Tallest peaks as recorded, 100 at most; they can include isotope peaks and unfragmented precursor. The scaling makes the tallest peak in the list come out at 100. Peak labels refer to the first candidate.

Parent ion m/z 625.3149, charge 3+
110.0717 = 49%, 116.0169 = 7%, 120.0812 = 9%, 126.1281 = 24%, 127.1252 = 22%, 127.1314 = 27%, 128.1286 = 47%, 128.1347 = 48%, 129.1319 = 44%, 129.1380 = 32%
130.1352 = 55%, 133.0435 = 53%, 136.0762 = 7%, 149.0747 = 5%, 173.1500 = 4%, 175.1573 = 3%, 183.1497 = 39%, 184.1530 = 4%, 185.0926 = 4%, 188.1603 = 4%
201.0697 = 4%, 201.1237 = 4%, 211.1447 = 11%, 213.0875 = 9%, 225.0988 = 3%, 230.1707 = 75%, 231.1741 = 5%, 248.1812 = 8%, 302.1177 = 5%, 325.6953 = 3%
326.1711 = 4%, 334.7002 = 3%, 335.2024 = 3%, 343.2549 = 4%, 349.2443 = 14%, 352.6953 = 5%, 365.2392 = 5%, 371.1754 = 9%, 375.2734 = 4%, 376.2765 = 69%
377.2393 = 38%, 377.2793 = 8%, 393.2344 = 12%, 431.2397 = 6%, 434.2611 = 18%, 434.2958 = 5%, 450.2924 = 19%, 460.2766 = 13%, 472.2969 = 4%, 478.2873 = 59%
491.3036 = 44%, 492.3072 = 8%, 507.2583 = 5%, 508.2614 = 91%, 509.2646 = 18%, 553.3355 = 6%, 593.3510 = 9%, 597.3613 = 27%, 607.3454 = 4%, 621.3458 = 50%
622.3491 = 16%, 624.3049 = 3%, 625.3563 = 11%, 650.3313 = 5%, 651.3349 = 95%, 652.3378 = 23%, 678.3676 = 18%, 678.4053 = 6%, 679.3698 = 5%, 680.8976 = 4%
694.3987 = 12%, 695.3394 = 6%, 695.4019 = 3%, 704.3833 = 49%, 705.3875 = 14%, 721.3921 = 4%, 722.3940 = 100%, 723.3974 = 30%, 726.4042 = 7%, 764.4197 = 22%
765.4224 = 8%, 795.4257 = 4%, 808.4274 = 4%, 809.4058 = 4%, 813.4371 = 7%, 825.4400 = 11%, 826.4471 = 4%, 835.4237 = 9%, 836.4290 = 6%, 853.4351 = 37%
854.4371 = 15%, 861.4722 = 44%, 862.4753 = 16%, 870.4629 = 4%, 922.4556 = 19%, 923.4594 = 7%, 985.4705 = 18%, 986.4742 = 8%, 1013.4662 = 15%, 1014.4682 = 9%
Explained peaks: 376.28 is y1, 491.30 is y2, 651.33 is y3, 326.17 is y3^2+, 764.42 is y4, 861.47 is y5, 431.24 is y5^2+, 393.23 is b1, 508.26 is b2, 621.35 is b3, 722.39 is b4, 853.44 is b5, 1013.47 is b6, 704.38 is b4-H2O, 835.42 is b5-H2O, 365.24 is a1, 593.35 is a3, 694.40 is a4, 825.44 is a5, 985.47 is a6, 183.15 is internal-PL-CO, 211.14 is internal-PL, 371.18 is internal-C[Carbamidomethyl]PL, 133.04 is immonium C(cam), 136.08 is immonium Y, 230.17 is whole tag, 126.13 is reporter, 127.13 is reporter, 127.13 is reporter, 128.13 is reporter, 128.13 is reporter, 129.13 is reporter, 129.14 is reporter, 130.14 is reporter, 184.15 is internal-PL-CO M+1, 231.17 is whole tag M+1, 377.28 is y1 M+1, 492.31 is y2 M+1, 509.26 is b2 M+1, 622.35 is b3 M+1, 652.34 is y3 M+1, 695.40 is a4 M+1, 705.39 is b4-H2O M+1, 723.40 is b4 M+1, 765.42 is y4 M+1, 826.45 is a5 M+1, 836.43 is b5-H2O M+1, 854.44 is b5 M+1, 862.48 is y5 M+1, 986.47 is a6 M+1, 1014.47 is b6 M+1
First choice: [TMT6plex]-YN[Deamidated]ITMC[Carbamidomethyl]PLC[Carbamidomethyl]DK[TMT6plex] (prob. 0.99)
Mods: a TMT 6/10/11-plex tag on the N-terminus, deamidation on N2, carbamidomethylation on C6, carbamidomethylation on C9 and a TMT 6/10/11-plex tag on K11
Error: +2.1 ppm
Explained intensity: 75%
Protein's organism: Mus musculus
Neutral mass: 1872.923 Da
Order not shown by the fragments: none

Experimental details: Sample source (organism): Mus musculus. The sample: strain: C57BL/6J; material: pancreatic islets.